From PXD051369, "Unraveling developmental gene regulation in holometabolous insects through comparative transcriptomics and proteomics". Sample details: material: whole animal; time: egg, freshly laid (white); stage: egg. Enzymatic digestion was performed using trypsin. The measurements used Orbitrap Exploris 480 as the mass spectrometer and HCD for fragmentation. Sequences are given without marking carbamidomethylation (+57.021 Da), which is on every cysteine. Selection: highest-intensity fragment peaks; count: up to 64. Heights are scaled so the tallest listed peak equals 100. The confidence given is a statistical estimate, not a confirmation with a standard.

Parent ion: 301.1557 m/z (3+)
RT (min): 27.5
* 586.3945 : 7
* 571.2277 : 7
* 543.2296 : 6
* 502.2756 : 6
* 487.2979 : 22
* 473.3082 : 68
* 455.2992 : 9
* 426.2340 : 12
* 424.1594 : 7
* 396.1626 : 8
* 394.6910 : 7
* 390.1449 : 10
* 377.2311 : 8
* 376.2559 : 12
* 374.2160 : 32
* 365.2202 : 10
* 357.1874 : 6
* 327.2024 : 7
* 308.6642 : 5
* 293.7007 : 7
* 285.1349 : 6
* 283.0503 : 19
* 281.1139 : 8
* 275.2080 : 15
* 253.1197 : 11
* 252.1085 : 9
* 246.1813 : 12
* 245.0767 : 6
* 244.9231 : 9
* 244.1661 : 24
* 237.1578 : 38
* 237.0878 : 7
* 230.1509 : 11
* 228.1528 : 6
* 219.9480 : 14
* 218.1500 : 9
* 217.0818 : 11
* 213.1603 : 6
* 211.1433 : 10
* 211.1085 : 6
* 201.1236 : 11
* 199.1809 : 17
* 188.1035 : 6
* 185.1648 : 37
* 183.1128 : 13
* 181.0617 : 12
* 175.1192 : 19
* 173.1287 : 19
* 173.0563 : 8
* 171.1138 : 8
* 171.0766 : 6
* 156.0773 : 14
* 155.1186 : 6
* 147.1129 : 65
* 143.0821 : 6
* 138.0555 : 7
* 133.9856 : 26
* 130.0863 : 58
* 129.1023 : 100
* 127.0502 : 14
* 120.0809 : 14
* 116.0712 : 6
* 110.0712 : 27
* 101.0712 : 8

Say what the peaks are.
* 147.1129 = y1
* 218.1500 = y2
* 365.2202 = y3
* 183.1128 = y3++
* 502.2756 = y4
* 308.6642 = y5++
* 394.6910 = y7++
* 171.1138 = b2
* 129.1023 = y1-H2O
* 130.0863 = y1-NH3
* 201.1236 = y2-NH3
* 424.1594 = int GDNH
* 110.0712 = Imm-H
* 120.0809 = Imm-F

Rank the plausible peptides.
LGDNHFAK (almost certain, 99%)

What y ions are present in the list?
y1, y2, y3, y4, y5 and y7.

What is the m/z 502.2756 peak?
The identity of the m/z 502.2756 peak is y4: the last 4 residues (HFAK), charge 1+.